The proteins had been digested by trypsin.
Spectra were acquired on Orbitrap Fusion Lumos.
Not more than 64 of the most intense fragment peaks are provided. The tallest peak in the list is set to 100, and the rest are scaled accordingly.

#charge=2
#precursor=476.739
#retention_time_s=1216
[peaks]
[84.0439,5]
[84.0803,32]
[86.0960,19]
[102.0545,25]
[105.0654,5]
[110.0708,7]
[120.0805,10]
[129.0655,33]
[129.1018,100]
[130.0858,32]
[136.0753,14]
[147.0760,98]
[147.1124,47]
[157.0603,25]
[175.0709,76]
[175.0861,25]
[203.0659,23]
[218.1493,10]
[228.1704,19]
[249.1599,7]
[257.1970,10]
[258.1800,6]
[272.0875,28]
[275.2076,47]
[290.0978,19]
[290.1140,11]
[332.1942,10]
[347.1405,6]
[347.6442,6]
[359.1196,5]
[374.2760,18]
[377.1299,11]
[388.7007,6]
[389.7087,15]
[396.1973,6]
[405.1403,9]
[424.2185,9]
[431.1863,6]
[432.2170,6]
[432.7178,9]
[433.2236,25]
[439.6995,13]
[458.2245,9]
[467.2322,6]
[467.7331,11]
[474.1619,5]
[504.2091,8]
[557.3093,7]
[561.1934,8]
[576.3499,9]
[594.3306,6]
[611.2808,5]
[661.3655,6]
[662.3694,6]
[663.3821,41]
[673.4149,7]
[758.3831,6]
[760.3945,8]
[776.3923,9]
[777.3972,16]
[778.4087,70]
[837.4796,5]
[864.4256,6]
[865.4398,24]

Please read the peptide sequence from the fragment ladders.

The precursor, m/z 476.739 with charge state 2+, has neutral mass 951.463 Da.

Here is the y series, read from the C-terminus and starting from water plus a proton (19.018):
y1 147.1124: +128.0946 = K
y2 275.2076: +128.0952 = K
y3 374.2760: +99.0684 = V
y(n) 576.3499: +202.0739 = a gap consistent with A + M, or D + S
y(n) 663.3821: +87.0322 = S
y(n) 778.4087: +115.0266 = D
y(n) 865.4398: +87.0311 = S
What is left from the last y ion to MH+: 87.03 = S

b series read N-terminus first; origin at a proton (1.007):
b2 175.0709: +174.0636 = a gap consistent with S + S
b3 290.0978: +115.0269 = D
b4 377.1299: +87.0321 = S

These singly charged ions give only part of the sequence: SSDS{202.0739}VKK.

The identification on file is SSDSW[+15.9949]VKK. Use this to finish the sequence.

W[+15.9949] weighs 202.074, for the gap of 202.0739.
Calculated mass 951.466 Da; observed 951.463 Da.

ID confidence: probable
Annotation: 84.0803 immonium K-NH3, 129.1018 y1-H2O, 130.0858 y1-NH3, 147.0760 a2, 147.1124 y1, 157.0603 b2-H2O, 175.0709 b2, 203.0659 int. SD, 228.1704 int. VK, 257.1970 y2-H2O, 258.1800 y2-NH3, 272.0875 b3-H2O, 275.2076 y2, 290.0978 b3, 290.1140 int. SW[+15.9949], 332.1942 y5²⁺, 359.1196 b4-H2O, 374.2760 y3, 377.1299 b4, 389.7087 y6²⁺, 405.1403 int. DSW[+15.9949], 424.2185 y7-H2O²⁺, 433.2236 y7²⁺, 467.7331 prec-H2O²⁺, 504.2091 int. DSW[+15.9949]V, 561.1934 b5-H2O, 576.3499 y4, 663.3821 y5, 760.3945 y6-H2O, 778.4087 y6, 865.4398 y7